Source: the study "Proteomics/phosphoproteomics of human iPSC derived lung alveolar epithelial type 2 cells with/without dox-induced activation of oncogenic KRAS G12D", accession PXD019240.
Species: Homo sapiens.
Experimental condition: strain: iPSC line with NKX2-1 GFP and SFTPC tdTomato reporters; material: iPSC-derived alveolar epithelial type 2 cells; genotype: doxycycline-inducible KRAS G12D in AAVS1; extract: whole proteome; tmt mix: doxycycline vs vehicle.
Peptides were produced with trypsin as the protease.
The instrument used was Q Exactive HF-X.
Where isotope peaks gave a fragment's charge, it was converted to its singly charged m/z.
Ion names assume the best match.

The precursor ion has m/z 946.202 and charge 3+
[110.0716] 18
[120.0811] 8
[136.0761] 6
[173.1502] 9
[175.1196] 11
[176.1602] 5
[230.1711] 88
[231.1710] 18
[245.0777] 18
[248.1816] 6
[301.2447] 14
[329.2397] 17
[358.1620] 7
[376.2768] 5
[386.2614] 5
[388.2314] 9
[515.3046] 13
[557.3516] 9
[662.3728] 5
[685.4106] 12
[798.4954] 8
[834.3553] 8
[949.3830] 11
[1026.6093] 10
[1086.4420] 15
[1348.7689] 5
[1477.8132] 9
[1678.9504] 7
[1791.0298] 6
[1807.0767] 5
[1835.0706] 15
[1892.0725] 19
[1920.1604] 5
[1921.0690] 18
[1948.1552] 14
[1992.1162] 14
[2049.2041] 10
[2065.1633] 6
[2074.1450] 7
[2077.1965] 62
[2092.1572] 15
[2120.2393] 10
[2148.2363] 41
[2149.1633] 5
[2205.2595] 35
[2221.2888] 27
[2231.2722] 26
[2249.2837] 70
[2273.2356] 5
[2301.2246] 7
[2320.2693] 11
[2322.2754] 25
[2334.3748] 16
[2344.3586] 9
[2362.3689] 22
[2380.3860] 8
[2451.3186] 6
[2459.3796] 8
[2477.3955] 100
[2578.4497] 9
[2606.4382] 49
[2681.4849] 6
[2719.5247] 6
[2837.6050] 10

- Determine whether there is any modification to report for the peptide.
  Yes - a TMT 6/10/11-plex tag on the N-terminus, a TMT 6/10/11-plex tag on K9, a TMT 6/10/11-plex tag on K11 and deamidation on N17.

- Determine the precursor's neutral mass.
  From (m/z − 1.00728) × 3 we get 2835.584 Da.

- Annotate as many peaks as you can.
    2477.3955 b17
  230.1711 tag ion
  2249.2837 b15
  2077.1965 b13
  2606.4382 b18
  2148.2363 b14
  2221.2888 a15
  2231.2722 b15-H2O
  2362.3689 b16
  231.1710 y2
  245.0777 int. N(+0.98)E
  329.2397 b1
  2334.3748 a16
  1835.0706 b11
  301.2447 a1
  1948.1552 b12
  515.3046 b3
  2049.2041 a13
  2120.2393 a14
  2344.3586 b16-H2O
  1477.8132 b10
  2578.4497 a18
  2459.3796 b17-H2O
  120.0811 imm(F)
  358.1620 int. IN(+0.98)E
  2719.5247 b19
  1807.0767 a11
  1920.1604 a12
  1348.7689 b9
  662.3728 b4
  386.2614 b2

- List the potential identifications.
  (+229.16)-VGEFSGANK(+229.16)EK(+229.16)LEATIN(+0.98)ELV
How sure: 95%

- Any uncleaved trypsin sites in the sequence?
  The number of missed sites is 2: after K9 and K11.

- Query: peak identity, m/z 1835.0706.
  m/z 1835.0706 is due to b11, that is, the first 11 residues (VGEFSGANKEK), charge 1+.

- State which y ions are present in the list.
  y2.

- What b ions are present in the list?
  b1, b2, b3, b4, b9, b10, b11, b12, b13, b14, b15, b16, b17, b18 and b19.